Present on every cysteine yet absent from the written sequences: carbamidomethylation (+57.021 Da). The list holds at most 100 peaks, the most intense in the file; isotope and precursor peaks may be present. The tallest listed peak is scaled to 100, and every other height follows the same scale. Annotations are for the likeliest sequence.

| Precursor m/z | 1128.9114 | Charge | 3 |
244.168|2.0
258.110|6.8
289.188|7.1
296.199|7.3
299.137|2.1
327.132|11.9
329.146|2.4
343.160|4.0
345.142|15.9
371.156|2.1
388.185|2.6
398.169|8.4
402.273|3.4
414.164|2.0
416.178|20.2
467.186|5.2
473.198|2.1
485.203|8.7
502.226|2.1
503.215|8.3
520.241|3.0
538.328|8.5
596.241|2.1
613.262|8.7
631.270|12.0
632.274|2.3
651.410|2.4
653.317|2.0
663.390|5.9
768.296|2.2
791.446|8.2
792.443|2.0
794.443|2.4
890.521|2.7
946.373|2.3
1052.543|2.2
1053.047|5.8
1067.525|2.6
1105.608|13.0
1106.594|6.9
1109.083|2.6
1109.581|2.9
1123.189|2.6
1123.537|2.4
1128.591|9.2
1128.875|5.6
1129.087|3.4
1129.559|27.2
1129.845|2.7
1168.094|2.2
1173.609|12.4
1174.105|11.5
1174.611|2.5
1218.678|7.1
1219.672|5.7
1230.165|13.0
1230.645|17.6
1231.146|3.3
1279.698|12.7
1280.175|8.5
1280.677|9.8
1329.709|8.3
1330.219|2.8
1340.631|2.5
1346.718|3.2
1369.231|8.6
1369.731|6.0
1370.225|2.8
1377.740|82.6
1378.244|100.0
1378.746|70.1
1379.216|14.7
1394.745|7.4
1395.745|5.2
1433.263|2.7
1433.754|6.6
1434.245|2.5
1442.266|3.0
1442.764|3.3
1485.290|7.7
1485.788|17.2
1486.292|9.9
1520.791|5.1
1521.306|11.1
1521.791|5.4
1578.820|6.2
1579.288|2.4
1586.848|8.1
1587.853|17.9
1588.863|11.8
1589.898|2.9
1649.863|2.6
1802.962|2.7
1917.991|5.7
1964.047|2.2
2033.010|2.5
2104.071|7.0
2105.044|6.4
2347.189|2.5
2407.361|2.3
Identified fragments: y3+ +AAK (289.19) | y4+ +I (402.27) | y6+ +NF (663.39) | y7+ +Q (791.45) | y8+ +V (890.52) | y10+ +SQ (1105.61) | y11+ +L (1218.68) | y16+ (1802.96) | y17+ +D (1917.99) | y18+ +D (2033.01) | y19+ +A (2104.07) | y19++ (1052.54) | y20++ +I (1109.08) | y21++ +E (1173.61) | y22++ +I (1230.17) | y23++ +V (1279.70) | y25++ +PV (1377.74) | y27++ +SQ (1485.29) | y28++ +A (1520.79) | b4+ (345.14) | b5+ +A (416.18) | b6+ +S (503.22) | b7+ +Q (631.27) | y12-NH3+ (1329.71) | y25-NH3++ (1369.23) | y26-NH3++ (1433.26) | b4-H2O+ (327.13) | b5-H2O+ (398.17) | b6-H2O+ (485.20) | b7-H2O+ (613.26) | a5+ (388.19) | internal AAD (258.11) | internal PVV (296.20) | internal DVN (329.15) | internal PVVIE (538.33) | internal PVVIEI (651.41) | b7+ isotope (632.27) | y7+ isotope (792.44) | y20++ isotope (1109.58) | y21++ isotope (1174.11) | y21++ 2nd isotope (1174.61) | y11+ isotope (1219.67) | y25-NH3++ isotope (1369.73) | y25-NH3++ 2nd isotope (1370.23) | y25++ isotope (1378.24) | y25++ 2nd isotope (1378.75) | y26-NH3++ isotope (1433.75) | y26-NH3++ 2nd isotope (1434.25) | y27++ isotope (1485.79) | y27++ 2nd isotope (1486.29)
Best hit: SAADASQPVVIEIADDDVNKQLSQVQNFIAAK
Assignment confidence: 99%
Modifications: none; Chemical formula: C146H238N40O52; Calculated monoisotopic mass: 3383.7209 Da; Explained intensity: 69%; Neutral mass: 3383.712 Da; Order not shown by the fragments: S1-D4, P8-V9, D17-Q21, S23-Q24, N27-F28, A30-K32

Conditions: For digestion, trypsin was used. The spectra were recorded on Q Exactive.